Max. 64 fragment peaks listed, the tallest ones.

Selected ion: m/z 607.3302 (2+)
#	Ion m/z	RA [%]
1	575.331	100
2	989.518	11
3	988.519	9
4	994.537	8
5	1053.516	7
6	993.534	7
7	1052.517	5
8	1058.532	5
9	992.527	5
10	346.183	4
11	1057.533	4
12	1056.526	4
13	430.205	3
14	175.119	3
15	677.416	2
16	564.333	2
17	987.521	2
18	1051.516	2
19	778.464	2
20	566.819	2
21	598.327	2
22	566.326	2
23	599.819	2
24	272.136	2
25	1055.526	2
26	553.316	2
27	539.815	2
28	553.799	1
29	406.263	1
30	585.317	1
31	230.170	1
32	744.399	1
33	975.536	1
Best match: [TMTpro]-TGTLTM[Oxidation]NR (confidence 90%)
Mods: a TMTpro tag on the N-terminus and oxidation on M6
Calculated monoisotopic mass: 1212.6457 Da
Error: +0.1 ppm
Matched intensity: 55%
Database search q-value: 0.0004
Precursor neutral mass: 1212.646 Da
Peaks accounted for: 175.119 y1+, 406.263 b1+, 564.333 b3+, 677.416 b4+, 778.464 b5+, 272.136 y2-NH3+, 744.399 y7-CH4SO+, 575.331 precursor-CH4SO++, 598.327 precursor-H2O++

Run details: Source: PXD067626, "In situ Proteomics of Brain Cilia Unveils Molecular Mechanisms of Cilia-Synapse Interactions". Species: Mus musculus. Peptides were generated by digestion with trypsin. MS/MS fragmentation: HCD.